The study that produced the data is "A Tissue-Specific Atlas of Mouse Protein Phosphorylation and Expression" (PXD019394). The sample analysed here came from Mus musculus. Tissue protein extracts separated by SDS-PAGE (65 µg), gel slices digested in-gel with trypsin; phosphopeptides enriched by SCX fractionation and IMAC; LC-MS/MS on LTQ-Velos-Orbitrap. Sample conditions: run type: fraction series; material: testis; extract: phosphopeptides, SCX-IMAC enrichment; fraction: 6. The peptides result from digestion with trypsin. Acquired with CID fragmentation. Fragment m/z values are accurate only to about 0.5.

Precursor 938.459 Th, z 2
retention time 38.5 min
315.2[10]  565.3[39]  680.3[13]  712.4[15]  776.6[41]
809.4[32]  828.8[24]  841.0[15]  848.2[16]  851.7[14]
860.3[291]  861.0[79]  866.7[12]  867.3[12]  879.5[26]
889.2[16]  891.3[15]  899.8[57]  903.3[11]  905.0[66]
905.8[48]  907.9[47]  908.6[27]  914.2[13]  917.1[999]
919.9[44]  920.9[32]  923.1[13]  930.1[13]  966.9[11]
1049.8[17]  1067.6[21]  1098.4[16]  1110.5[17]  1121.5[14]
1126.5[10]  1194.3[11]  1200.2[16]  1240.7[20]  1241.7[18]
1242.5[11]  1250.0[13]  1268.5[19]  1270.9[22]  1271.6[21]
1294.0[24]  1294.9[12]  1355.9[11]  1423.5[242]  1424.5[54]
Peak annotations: 565.3 is y4, 776.6 is y13 2+, 809.4 is y6, 860.3 is y15 2+, 1067.6 is b10, 1423.5 is y12, 1424.5 is y12 13C
Interpretation: (carb)-LPAKPEVSSDEDVQYR (high)
PTMs: carbamylation on the N-terminus | Share of listed intensity explained: 27% | Backbone bonds with an ion: 5 of 15 | Protein match: Trifunctional enzyme subunit alpha, mitochondrial (Hadha, Q8BMS1) | Protein positions: 661-676 | Observed mass: 1874.903 Da